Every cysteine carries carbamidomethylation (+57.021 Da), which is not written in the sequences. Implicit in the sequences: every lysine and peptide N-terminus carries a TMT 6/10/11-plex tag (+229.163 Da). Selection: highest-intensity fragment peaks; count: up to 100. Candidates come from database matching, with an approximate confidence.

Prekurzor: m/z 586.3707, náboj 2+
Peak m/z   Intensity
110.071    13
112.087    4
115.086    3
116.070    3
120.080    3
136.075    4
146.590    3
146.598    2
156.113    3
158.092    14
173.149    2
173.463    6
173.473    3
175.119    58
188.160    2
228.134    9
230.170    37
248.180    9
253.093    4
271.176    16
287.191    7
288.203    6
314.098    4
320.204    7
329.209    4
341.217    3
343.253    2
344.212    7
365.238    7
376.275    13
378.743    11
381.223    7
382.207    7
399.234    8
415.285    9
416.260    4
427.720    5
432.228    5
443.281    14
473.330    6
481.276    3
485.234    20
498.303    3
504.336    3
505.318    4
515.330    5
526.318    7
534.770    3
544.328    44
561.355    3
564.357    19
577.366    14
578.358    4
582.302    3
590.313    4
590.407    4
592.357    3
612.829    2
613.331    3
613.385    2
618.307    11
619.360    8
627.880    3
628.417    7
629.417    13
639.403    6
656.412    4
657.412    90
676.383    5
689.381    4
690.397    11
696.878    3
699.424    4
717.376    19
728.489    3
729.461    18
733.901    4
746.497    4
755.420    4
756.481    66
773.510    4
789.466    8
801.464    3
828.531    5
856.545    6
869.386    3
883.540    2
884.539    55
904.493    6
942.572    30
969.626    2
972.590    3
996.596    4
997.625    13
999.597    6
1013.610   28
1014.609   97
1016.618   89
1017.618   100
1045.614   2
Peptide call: GGVTIVQLR (confidence 0.99)
Elemental formula: C49[13C]4H95N14[15N]O14; Calculated mass: 1170.7287 Da; Explained intensity: 44%; Bonds covered: 8 of 8; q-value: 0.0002; Protein: Thiamine biosynthetic bifunctional enzyme-like protein (CTHT_0024040, G0S545); Protein positions: 57-65
Identified fragments: 112.087 R-NH3 immonium, 158.092 y1-NH3, 175.119 y1, 230.170 whole tag, 271.176 y2-NH3, 287.191 b1, 288.203 y2, 341.217 IVQ internal, 344.212 b2, 365.238 y6++, 399.234 y3-NH3, 415.285 a3, 416.260 y3, 443.281 b3, 498.303 y4-NH3, 515.330 y4, 526.318 b4-H2O, 544.328 b4, 577.366 precursor-H2O++, 628.417 y5, 629.417 a5, 639.403 b5-H2O, 657.412 b5, 728.489 a6, 729.461 y6, 756.481 b6, 828.531 y7, 856.545 a7, 884.539 b7, 969.626 a8, 997.625 b8

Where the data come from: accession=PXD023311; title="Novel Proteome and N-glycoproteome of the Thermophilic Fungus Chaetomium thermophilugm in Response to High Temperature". This sample is of Thermochaetoides thermophila origin. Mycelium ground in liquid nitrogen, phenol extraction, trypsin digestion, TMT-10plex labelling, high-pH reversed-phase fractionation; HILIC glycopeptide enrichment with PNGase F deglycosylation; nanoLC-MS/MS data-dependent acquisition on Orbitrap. Digestion protease: trypsin. Acquisition details: instrument Q Exactive Plus, fragmentation HCD.